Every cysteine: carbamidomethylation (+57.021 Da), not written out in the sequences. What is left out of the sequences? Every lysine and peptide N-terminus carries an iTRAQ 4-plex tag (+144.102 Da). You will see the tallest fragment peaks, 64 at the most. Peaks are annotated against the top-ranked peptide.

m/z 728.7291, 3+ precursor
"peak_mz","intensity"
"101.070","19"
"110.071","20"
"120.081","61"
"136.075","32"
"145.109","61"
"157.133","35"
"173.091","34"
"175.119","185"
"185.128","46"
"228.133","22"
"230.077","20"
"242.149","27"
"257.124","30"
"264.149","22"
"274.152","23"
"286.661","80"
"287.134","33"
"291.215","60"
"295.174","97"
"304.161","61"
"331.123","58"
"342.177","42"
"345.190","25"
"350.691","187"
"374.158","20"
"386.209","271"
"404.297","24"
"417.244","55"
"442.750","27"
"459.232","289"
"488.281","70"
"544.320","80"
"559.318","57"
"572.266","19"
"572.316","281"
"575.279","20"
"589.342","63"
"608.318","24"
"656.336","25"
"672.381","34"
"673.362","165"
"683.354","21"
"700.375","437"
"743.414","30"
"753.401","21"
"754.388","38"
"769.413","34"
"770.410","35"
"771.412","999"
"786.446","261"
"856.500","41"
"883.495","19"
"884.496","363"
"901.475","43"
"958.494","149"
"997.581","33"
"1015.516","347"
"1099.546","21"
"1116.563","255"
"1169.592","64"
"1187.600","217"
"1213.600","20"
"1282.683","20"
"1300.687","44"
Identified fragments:
mz,ion
101.070,immonium Q
145.109,intact tag
157.133,internal-AL-CO
173.091,internal-AT
175.119,y_1
185.128,internal-AL
228.133,internal-NL
230.077,internal-GGD
242.149,internal-LQ
257.124,internal-NAA
274.152,b_1
287.134,y_2-NH3
304.161,y_2
331.123,internal-TGGD
345.190,b_2
417.244,y_3
459.232,b_3
488.281,y_4
544.320,a_4
559.318,y_5
572.316,b_4
656.336,y_6-NH3
672.381,a_5
673.362,y_6
683.354,b_5-NH3
700.375,b_5
743.414,a_6
753.401,b_6-H2O
754.388,b_6-NH3
769.413,y_7-NH3
771.412,b_6
786.446,y_7
856.500,a_7
884.496,b_7
901.475,y_8
958.494,y_9
997.581,b_8
1015.516,y_10
1099.546,y_11-NH3
1116.563,y_11
1169.592,y_12-H2O
1187.600,y_12
1282.683,y_13-H2O
1300.687,y_13
First choice: EANLQALIATGGDINAAIER
Reliability: 99%
Precursor error: -0.6 ppm | Matched intensity: 82% | Order not fixed by the main ion series: none

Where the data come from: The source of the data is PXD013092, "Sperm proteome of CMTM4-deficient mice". Sample from Mus musculus. Experimental condition: material: sperm; itraq mix: Cmtm4 knockout and wild type. The protease used was trypsin. Recorded on Q Exactive.